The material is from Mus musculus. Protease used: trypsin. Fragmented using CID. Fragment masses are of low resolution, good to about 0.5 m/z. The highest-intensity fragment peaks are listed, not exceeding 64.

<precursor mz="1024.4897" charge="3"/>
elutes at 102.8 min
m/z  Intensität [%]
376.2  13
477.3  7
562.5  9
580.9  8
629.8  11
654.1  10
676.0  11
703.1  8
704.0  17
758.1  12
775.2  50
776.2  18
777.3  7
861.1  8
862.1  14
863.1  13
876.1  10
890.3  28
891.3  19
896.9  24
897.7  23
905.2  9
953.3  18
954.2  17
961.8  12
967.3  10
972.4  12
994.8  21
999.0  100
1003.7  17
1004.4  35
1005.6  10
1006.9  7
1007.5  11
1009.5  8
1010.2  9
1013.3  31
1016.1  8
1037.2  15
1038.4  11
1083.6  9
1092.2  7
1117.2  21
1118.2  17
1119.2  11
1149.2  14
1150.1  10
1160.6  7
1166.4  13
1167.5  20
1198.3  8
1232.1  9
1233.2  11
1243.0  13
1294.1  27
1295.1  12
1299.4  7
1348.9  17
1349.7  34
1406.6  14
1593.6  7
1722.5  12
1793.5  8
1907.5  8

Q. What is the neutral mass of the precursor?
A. The calculation (m/z − 1.00728) × 3 returns 3070.447 Da.

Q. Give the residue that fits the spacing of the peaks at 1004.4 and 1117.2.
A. Subtraction gives 112.8, which matches the residue mass of leucine or isoleucine (L/I) (113.1).

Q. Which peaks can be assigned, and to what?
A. 376.2 is y1 +K(+229.16), 477.3 is y2 +T, 775.2 is y5 +PSN, 890.3 is y6 +D, 1037.2 is y7 +M(+15.99), 1166.4 is y8 +E, 876.1 is b5, 1004.4 is b7 +GA, 1117.2 is b8 +I, 861.1 is b13 2+, 896.9 is b14 2+ +A, 953.3 is b15 2+ +L, 1149.2 is b18 2+ +EM(+15.99)D, 1348.9 is b22 2+, 1232.1 is b20-H2O 2+, 905.2 is a6, 776.2 is y5 isotope, 891.3 is y6 isotope, 1005.6 is b7 isotope, 1118.2 is b8 isotope

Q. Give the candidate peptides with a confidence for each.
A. (+229.16)-MSNWQGAIDSC(+57.02)LEALEM(+15.99)DPSNTK(+229.16)
Chance of being right: 99%